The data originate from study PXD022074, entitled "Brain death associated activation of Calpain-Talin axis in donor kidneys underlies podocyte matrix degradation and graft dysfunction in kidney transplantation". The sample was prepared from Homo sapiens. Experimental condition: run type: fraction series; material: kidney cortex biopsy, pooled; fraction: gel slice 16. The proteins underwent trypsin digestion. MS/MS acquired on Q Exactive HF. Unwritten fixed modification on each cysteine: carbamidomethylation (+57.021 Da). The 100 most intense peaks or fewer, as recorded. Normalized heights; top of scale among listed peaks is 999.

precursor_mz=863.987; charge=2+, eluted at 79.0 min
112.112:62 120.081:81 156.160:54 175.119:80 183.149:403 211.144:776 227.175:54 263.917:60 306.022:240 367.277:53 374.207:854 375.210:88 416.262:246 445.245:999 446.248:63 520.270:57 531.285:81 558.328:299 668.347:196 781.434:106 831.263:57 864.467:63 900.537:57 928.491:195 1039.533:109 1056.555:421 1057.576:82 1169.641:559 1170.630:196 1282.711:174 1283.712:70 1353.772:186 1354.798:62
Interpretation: [+26.0157]-LAYAIIQFLHDQLR [0.90]
Monoisotopic mass: 1725.9566 Da
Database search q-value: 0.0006
Protein match: Small glutamine-rich tetratricopeptide repeat-containing protein alpha (SGTA, O43765)
Protein's organism: Homo sapiens
Residues whose order the peaks leave open: L1-A2, Q12-L13
Marked peaks:
b4	445.245
b3	374.207
b2	211.144
y9	1169.641
y8	1056.555
a2	183.149
b5	558.328
y3	416.262
y5	668.347
y7	928.491
y11	1353.772
y10	1282.711
y8-17	1039.533
y6	781.434
b3+i	375.210
imm F	120.081
y4	531.285
y1	175.119
y10+i	1283.712
b4+i	446.248
a1	112.112
y8-17^2	520.270
internal II	227.175